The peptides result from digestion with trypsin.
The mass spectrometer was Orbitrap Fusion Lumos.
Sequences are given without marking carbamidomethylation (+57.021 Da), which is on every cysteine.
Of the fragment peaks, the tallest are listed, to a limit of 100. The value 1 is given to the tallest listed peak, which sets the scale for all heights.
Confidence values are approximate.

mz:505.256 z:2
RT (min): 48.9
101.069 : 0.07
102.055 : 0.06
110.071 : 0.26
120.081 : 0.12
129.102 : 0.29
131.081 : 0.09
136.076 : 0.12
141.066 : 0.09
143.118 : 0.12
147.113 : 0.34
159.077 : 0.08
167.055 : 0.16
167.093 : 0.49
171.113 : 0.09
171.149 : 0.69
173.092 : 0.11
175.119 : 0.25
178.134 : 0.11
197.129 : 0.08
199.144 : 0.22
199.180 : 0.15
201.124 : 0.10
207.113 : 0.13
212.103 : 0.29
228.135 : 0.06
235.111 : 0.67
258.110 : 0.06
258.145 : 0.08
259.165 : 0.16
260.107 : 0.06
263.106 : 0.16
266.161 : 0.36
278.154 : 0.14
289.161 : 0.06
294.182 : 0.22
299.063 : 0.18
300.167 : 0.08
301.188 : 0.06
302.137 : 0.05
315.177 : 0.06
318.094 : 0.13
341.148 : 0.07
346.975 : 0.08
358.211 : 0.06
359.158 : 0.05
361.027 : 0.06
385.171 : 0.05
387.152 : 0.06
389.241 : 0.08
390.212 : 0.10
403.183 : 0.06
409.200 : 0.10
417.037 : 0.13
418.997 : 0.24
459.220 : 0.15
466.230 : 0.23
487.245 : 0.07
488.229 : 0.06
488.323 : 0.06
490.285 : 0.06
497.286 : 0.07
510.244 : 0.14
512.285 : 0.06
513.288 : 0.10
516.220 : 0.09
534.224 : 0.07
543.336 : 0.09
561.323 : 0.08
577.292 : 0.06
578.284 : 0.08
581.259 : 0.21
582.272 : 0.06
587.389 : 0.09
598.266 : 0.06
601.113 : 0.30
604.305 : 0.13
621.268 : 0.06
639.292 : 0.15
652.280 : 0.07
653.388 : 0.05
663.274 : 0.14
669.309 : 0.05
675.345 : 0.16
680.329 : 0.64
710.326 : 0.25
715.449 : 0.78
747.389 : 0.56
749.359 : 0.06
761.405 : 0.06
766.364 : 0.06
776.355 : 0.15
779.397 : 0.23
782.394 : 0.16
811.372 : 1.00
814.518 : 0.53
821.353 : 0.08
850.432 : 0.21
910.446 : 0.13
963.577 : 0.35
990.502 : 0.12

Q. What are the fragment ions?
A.
147.113: y1 +K
278.154: y2 +M
409.200: y3 +M
510.244: y4 +T
639.292: y5 +E
710.326: y6 +A
811.372: y7 +T
910.446: y8 +V
199.144: b2 +VV
129.102: y1-H2O
621.268: y5-H2O
171.149: a2
102.055: imm. E

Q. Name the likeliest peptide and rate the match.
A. VVTAETMMK
Posterior probability: 0.99
Further peaks fit a co-eluting peptide: GTAVVDGDFK [z=2] - b2 159.077, y2 294.182, y4 466.230, y5 581.259, y6 680.329, y7 779.397, y8 850.432